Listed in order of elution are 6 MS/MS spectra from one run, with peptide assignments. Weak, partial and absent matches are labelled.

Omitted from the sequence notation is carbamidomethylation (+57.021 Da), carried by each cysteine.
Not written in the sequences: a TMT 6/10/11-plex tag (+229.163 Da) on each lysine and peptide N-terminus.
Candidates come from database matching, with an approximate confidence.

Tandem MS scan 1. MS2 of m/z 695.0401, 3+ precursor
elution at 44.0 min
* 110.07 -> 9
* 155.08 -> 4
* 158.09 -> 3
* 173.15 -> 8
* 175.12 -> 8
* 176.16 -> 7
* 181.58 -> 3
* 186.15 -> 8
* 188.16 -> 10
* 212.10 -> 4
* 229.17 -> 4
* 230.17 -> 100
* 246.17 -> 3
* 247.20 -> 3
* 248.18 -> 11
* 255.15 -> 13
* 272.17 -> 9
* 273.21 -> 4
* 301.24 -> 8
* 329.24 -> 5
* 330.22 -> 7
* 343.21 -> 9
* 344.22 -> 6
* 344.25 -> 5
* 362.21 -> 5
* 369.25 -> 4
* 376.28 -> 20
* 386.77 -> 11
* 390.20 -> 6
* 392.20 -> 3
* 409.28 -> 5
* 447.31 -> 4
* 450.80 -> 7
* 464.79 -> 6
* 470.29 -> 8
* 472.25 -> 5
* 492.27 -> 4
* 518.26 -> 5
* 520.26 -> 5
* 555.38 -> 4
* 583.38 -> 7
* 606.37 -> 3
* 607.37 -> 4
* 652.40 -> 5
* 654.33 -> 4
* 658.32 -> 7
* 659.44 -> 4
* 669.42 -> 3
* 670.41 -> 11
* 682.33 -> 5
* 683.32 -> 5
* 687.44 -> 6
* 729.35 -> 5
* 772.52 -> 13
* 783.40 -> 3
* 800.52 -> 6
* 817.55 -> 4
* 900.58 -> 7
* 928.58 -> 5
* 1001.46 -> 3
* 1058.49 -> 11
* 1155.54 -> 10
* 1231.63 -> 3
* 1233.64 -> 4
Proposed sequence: RTLSLQPGGGGTAGEEAPR
Confidence: high
Precursor error: -1.7 ppm
Source protein: Adhesion G protein-coupled receptor B2 (Adgrb2, Q8CGM1)
Residues: 1351-1369
Peaks accounted for: y1 = 175.12 | y2 = 272.17 | y3 = 343.21 | y4 = 472.25 | y6 = 658.32 | y7 = 729.35 | y11 = 1001.46 | y12 = 1058.49 | y13 = 1155.54 | b4 = 687.44 | b4^2+ = 344.22 | b5 = 800.52 | b6 = 928.58 | b6^2+ = 464.79 | y1-NH3 = 158.09 | y2-NH3 = 255.15 | b2-NH3 = 470.29 | b3-NH3 = 583.38 | b4-H2O = 669.42 | b4-NH3 = 670.41 | a4 = 659.44 | a5 = 772.52 | a6 = 900.58 | int PGG = 212.10 | cleaved tag = 230.17

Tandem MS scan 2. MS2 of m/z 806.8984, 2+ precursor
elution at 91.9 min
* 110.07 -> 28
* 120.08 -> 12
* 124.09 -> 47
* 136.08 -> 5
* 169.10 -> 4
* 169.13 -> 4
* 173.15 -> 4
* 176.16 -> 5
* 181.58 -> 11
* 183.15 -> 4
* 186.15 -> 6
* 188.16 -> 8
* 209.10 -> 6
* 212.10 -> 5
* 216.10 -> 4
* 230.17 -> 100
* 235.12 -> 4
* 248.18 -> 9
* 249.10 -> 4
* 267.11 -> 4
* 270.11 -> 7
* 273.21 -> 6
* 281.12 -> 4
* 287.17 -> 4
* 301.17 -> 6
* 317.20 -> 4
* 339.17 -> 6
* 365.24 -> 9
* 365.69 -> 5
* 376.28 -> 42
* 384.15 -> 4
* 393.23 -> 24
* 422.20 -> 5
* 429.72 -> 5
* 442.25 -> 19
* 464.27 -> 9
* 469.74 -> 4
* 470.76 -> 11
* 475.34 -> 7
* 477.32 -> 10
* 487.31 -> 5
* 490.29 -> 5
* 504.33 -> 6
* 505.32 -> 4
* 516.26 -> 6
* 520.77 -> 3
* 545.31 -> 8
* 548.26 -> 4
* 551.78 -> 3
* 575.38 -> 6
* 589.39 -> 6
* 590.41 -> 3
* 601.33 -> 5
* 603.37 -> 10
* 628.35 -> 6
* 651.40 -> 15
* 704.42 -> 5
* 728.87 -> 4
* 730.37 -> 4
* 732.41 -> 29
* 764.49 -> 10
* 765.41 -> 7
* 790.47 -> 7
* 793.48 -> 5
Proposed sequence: unassigned

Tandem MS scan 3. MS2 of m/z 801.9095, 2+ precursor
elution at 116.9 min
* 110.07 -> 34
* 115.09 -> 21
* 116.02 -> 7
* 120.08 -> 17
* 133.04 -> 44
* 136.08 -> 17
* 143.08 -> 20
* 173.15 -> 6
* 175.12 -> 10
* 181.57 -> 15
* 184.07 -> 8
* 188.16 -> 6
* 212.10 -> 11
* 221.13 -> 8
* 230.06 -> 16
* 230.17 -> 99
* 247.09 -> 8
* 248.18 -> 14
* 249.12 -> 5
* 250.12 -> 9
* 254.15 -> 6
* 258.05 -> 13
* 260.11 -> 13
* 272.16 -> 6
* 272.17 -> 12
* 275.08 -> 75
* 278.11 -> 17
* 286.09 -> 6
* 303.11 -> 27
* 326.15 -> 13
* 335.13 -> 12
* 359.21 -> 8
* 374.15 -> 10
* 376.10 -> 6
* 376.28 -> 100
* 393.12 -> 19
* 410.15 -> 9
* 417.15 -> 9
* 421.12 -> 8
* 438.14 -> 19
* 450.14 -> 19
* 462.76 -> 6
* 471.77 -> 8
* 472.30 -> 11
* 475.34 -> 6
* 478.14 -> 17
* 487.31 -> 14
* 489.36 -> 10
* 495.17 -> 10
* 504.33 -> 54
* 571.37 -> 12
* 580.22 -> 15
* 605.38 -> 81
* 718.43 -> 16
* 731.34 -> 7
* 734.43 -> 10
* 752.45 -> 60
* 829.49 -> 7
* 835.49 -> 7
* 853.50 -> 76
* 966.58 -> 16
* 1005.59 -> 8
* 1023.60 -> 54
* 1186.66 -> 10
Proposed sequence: no peptide assigned

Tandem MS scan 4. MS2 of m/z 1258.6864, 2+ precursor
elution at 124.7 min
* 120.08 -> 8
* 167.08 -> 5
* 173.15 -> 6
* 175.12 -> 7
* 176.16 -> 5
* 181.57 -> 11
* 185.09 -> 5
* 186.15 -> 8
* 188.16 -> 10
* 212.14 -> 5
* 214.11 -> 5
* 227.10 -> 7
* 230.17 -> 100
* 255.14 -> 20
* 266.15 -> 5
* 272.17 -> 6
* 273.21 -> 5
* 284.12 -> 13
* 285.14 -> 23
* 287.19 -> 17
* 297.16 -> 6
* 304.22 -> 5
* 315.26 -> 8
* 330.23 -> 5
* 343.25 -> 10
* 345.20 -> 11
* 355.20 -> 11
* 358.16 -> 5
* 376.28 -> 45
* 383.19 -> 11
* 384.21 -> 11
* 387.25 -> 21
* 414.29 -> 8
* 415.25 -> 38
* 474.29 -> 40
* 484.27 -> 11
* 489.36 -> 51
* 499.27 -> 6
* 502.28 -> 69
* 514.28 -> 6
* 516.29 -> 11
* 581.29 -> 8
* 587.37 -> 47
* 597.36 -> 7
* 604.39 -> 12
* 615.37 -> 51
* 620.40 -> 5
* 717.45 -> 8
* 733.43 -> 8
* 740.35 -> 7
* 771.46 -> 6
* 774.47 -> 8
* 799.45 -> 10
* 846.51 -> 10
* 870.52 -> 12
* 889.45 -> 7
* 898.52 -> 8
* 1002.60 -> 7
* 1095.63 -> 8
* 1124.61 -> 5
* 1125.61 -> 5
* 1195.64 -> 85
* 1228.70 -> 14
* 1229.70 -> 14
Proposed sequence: GQSLPSVM[Oxidation]GSVPEGVLEDIK
Confidence: high
Precursor error: -1.1 ppm
Source protein: Actin-related protein 10 (Actr10, Q9QZB7)
Residues: 192-211
Peaks accounted for: y1 = 376.28 | y2 = 489.36 | y3 = 604.39 | y4 = 733.43 | y5 = 846.51 | y7 = 1002.60 | y9 = 1228.70 | b1 = 287.19 | b2 = 415.25 | b3 = 502.28 | b4 = 615.37 | b6 = 799.45 | b7 = 898.52 | b3-H2O = 484.27 | b4-H2O = 597.36 | b10-CH4SO = 1125.61 | a2 = 387.25 | a3 = 474.29 | a4 = 587.37 | a6 = 771.46 | a7 = 870.52 | int PS-H2O = 167.08 | int PS = 185.09 | int PE = 227.10 | int PEG = 284.12 | int LED = 358.16 | int VPEG = 383.19 | cleaved tag = 230.17 | y9 iso1 = 1229.70

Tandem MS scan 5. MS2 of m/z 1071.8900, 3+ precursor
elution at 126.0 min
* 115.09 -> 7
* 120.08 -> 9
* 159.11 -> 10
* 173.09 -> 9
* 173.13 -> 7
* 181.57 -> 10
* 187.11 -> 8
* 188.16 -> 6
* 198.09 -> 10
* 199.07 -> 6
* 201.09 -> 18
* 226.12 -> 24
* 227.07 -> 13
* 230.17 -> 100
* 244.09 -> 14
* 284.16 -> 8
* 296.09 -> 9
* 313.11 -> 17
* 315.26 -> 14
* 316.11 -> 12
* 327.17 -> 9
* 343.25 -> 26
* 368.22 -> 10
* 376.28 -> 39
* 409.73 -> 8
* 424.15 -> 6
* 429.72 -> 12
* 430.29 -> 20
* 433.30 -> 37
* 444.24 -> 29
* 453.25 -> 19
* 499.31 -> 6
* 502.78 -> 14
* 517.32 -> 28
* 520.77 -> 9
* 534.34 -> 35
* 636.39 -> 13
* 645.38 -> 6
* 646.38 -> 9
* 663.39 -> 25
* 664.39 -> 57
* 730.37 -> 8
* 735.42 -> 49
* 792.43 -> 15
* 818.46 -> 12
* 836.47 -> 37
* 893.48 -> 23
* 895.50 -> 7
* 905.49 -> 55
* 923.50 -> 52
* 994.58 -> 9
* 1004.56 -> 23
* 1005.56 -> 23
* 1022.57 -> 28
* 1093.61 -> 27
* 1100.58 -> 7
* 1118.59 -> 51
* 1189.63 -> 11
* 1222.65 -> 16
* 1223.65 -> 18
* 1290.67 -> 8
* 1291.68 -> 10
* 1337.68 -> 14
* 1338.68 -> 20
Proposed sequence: no confident match
A peptide near this m/z would explain some peaks: LSSFATSVAEDQSVASLTAPQTEETGK, charge 3, m/z 1071.55; its peaks: y1 = 376.28 | b2 = 430.29 | y2 = 433.30 | b3 = 517.32 | y3 = 534.34 | y4 = 663.39 | b4 = 664.39 | b5 = 735.42 | y5 = 792.43 | b6 = 836.47 | y6 = 893.48 | b7 = 923.50 | b8 = 1022.57 | b9 = 1093.61 | y8 = 1118.59 | y9 = 1189.63 | b10 = 1222.65 | y10 = 1290.67 | b11 = 1337.68

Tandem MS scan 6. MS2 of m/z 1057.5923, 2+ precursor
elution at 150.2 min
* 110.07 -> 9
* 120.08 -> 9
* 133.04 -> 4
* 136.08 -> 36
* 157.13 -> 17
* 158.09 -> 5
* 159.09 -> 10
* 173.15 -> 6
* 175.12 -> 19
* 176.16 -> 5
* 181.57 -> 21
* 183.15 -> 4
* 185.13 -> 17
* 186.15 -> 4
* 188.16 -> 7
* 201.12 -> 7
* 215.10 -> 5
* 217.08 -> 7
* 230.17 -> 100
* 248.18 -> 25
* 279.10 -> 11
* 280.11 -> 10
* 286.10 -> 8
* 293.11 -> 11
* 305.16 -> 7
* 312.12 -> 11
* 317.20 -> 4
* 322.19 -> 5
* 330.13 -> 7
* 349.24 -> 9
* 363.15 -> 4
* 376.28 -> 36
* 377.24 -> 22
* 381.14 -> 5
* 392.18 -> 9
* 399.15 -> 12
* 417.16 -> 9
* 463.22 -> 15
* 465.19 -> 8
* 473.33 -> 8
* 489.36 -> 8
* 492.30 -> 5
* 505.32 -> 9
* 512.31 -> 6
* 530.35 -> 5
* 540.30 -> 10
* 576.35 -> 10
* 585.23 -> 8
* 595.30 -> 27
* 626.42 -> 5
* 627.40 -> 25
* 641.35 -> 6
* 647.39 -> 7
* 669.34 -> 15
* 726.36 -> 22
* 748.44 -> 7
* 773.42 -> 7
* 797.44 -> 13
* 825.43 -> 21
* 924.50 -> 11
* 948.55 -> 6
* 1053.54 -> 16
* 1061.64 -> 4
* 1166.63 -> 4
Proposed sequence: FYEGVVELSLTAAEK
Confidence: high
Precursor error: -0.6 ppm
Source protein: Nuclear pore complex protein Nup155 (Nup155, Q99P88)
Residues: 925-939
Peaks accounted for: y1 = 376.28 | y2 = 505.32 | y3 = 576.35 | y4 = 647.39 | y5 = 748.44 | y7 = 948.55 | y8 = 1061.64 | b1 = 377.24 | b2 = 540.30 | b3 = 669.34 | b4 = 726.36 | b5 = 825.43 | b6 = 924.50 | b7 = 1053.54 | b8 = 1166.63 | a1 = 349.24 | a2 = 512.31 | a3 = 641.35 | a5 = 797.44 | imm F = 120.08 | imm Y = 136.08 | cleaved tag = 230.17

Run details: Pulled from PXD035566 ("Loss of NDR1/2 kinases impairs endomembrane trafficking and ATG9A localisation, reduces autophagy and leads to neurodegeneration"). The origin of the sample is Mus musculus. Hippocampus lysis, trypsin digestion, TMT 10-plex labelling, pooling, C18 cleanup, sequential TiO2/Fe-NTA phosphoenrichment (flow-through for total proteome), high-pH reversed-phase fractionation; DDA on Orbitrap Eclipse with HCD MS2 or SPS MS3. Conditions of this sample: strain: C57BL/6J background; material: hippocampus; time: postnatal day 20; extract: total proteome (phospho-enrichment flow-through), high-pH reversed-phase fraction; tmt mix: 5 control and 5 Ndr1/2 double knockout hippocampi; fraction: high-pH fraction 4. The digestion used trypsin. Which instrument and fragmentation? Orbitrap Eclipse and HCD.